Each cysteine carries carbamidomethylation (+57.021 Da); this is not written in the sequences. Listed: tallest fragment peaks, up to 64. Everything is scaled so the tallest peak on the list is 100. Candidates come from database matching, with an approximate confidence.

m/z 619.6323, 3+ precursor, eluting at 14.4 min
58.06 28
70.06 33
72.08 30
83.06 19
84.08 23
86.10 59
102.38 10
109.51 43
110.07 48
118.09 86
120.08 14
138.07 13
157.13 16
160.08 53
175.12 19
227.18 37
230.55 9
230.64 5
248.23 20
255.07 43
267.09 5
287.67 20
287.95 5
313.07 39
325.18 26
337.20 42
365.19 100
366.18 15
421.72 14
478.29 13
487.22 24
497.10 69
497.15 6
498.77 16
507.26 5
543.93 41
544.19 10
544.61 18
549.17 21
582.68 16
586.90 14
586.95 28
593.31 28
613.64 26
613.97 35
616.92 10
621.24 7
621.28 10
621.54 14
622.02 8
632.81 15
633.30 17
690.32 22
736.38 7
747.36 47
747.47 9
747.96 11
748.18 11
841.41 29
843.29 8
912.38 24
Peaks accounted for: 175.12 y1, 287.67 y4²⁺, 632.81 y10²⁺, 690.32 y11²⁺, 543.93 y13³⁺, 365.19 b4, 478.29 b5, 593.31 b6, 230.64 b5-H2O²⁺, 633.30 b12-H2O²⁺, 613.64 p-H2O³⁺, 613.97 p-NH3³⁺, 70.06 imm(P), 72.08 imm(V), 86.10 imm(L/I), 120.08 imm(F)
Putative IDs:
- VGAHLDTFPTEDDRQR, 0.90
Molecular formula: C78H121N25O28 | Share of listed intensity explained: 32% | Cleavages seen: 6 of 15 | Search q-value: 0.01 | From protein: Cilia and flagella associated protein 77 (CFAP77, A0A5F5PX75) | Protein positions: 245-260 | Organism: Equus caballus | Observed mass: 1855.875 Da | Residues the ladder does not order: V1-A3, T7-D12, D13-Q15

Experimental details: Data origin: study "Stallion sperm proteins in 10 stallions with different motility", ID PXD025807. The sample originates from Equus caballus. Sample conditions: material: spermatozoa; method: reversed-phase UHPLC, positive ESI, Q-TOF, auto MS/MS, label-free. Proteins were cut into peptides with trypsin. Tandem mass spectra were obtained by CID.